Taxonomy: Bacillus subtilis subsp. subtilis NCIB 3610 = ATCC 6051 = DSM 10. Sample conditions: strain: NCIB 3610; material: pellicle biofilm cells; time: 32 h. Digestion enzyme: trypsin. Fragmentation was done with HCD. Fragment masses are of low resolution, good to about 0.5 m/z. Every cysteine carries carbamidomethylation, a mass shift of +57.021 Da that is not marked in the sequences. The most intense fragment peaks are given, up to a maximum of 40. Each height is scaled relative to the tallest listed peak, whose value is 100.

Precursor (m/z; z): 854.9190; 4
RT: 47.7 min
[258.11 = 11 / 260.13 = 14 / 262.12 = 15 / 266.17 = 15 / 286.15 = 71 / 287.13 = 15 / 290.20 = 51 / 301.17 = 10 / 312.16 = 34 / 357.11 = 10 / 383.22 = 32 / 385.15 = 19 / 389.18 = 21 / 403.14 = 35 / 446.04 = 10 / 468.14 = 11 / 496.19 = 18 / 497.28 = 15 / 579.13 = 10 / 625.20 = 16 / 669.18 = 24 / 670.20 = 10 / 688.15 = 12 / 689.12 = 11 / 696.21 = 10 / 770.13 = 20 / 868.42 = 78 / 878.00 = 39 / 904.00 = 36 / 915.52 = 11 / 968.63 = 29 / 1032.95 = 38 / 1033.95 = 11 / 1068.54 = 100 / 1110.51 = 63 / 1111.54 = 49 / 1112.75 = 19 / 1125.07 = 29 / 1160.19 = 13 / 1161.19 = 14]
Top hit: GEVVCELPVDALAEEAPVYHKPSQEPAYYR (confidence 90%)
Mods: only the fixed ones | Chemical formula: C153H230N38O49S | Monoisotopic mass: 3415.6395 Da | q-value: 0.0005 | Protein match: Phosphoribosylformylglycinamidine synthase subunit PurL (purL, P12042) | Protein positions: 363-392 | Taxon: Bacillus subtilis | Measured neutral mass: 3415.647 Da | Order not shown by the fragments: G1-V3, C5-D10, A11-A13, E14-K21, P22-E25, P26-R30
Peak identities:
- a_3, 258.11
- b_3, 286.15
- a_4, 357.11
- b_4, 385.15
- y_5, 669.18
- y_5 M+1, 670.20
- y_12 2+ or b_21 3+, 770.13
- y_17 2+, 1032.95
- y_9, 1110.51
- y_9 M+1, 1111.54
- y_20 2+, 1160.19